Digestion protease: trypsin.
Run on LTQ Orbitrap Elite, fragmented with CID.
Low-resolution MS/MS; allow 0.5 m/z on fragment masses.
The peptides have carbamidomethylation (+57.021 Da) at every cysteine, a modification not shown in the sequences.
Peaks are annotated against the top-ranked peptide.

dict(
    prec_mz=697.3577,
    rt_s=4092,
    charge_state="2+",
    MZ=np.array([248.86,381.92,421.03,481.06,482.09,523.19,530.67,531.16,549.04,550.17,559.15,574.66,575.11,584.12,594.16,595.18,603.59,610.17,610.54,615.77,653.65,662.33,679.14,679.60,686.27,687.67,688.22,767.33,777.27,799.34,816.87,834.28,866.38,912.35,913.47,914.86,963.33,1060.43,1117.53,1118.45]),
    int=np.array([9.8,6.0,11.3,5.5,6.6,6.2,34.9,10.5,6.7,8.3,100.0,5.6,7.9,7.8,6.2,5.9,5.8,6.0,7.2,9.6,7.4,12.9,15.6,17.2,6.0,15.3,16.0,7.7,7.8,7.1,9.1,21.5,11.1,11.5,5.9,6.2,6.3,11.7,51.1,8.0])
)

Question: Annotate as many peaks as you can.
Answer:
| m/z | ion |
|---|---|
| 421.03 | y3 |
| 662.33 | y5 |
| 777.27 | y6 |
| 834.28 | y7 |
| 963.33 | y8 |
| 482.09 | y8(2+) |
| 1060.43 | y9 |
| 530.67 | y9(2+) |
| 1117.53 | y10 |
| 559.15 | y10(2+) |
| 615.77 | y11(2+) |
| 531.16 | y4-H2O |
| 550.17 | y10-H2O(2+) |
| 688.22 | parent-H2O(2+) |
| 1118.45 | y10+i |

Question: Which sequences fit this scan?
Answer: YLGPEGDLQFVR, 0.99